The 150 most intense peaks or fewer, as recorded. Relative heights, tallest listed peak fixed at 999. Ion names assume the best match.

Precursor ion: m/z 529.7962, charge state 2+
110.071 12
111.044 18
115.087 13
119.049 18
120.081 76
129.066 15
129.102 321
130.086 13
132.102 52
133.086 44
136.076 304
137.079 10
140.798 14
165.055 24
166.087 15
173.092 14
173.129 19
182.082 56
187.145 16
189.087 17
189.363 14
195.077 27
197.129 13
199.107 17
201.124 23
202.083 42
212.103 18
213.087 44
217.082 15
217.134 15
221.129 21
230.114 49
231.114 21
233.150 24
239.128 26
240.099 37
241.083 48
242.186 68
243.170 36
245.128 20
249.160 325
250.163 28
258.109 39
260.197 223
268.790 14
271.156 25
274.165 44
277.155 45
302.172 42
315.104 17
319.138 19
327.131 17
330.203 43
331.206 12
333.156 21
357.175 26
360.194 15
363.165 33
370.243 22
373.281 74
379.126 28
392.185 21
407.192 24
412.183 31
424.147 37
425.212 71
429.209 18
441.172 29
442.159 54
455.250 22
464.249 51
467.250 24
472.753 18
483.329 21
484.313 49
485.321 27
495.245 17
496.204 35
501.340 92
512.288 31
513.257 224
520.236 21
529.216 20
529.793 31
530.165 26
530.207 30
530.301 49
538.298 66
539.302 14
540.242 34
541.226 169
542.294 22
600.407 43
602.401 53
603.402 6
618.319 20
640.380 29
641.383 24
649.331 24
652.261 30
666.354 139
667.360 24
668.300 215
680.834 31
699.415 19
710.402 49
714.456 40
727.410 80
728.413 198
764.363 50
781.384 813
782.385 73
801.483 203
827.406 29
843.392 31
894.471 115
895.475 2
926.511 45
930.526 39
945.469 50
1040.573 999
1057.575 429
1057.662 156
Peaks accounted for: 132.102 = y1 +L, 260.197 = y2 +K, 373.281 = y3 +L, 501.340 = y4 +Q, 600.407 = y5 +V, 714.456 = y6 +N, 801.483 = y7 +S, 930.526 = y8 +E, 258.109 = b2 +QE, 464.249 = b8++, 242.186 = y2-H2O, 243.170 = y2-NH3, 483.329 = y4-H2O, 484.313 = y4-NH3, 240.099 = b2-H2O, 241.083 = b2-NH3, 327.131 = b3-H2O, 441.172 = b4-H2O, 442.159 = b4-NH3, 540.242 = b5-H2O, 541.226 = b5-NH3, 668.300 = b6-H2O, 781.384 = b7-H2O, 230.114 = a2, 529.793 = parent++, 370.243 = internal QLK, 429.209 = internal SNVQ, 782.385 = b7-H2O M+1
Top hit: QESNVQLKL - 99%
Theoretical neutral mass: 1057.5768 Da
Intensity explained: 32%
Precursor neutral mass: 1057.578 Da

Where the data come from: The sample was taken from Homo sapiens. Experimental condition: material: primary tumor tissue (colon); clinical group: colorectal signet ring cell carcinoma; extract: HLA class I peptides (W6/32 immunoprecipitation). The samples were not digested with a protease. Run on Orbitrap Ascend.